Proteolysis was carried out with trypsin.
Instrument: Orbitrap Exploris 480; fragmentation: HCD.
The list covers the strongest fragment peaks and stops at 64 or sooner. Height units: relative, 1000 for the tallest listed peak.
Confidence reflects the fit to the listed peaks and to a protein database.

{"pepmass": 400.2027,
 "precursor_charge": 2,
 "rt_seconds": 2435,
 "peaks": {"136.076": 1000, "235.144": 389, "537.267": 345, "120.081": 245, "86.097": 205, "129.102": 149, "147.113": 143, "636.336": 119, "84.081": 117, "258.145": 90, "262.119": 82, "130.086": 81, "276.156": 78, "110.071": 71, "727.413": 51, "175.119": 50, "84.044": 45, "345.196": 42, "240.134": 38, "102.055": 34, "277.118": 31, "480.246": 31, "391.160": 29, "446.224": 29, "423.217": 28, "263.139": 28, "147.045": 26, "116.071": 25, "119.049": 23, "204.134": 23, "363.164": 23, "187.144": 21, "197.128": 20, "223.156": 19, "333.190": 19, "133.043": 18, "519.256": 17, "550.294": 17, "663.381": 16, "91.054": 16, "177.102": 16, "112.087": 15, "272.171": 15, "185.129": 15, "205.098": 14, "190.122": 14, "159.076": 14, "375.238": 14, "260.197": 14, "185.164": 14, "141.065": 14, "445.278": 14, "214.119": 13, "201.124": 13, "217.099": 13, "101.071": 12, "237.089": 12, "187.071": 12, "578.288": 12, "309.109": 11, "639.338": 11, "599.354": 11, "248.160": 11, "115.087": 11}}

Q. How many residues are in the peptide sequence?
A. Number of residues: 7.

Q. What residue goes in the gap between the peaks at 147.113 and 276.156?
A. For a gap of 129.043, the match is glutamate (E), with residue mass 129.043.

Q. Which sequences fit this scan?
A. YVGGFEK, 0.98

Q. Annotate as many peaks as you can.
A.
Imm-Y: 136.076
a2: 235.144
y5: 537.267
Imm-F: 120.081
y1-H2O: 129.102
y1: 147.113
y6: 636.336
Imm-K-NH3: 84.081
y2-H2O: 258.145
int. GGF: 262.119
y1-NH3: 130.086
y2: 276.156
Imm-E-H2O: 84.044
Imm-E: 102.055
int. FE: 277.118
y4: 480.246
int. GGFE: 391.160
b2: 263.139
y5-H2O: 519.256
int. GF-CO: 177.102
int. GF: 205.098
int. VGG: 214.119

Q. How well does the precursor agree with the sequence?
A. The m/z calculates to 400.2029, so the error is -0.4 ppm.

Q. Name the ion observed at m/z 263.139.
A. At m/z 263.139 the ion is b2, which denotes the first 2 residues (YV), charge 1+.

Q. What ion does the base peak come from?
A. You are looking at Imm-Y at m/z 136.076, which corresponds to the immonium ion of tyrosine.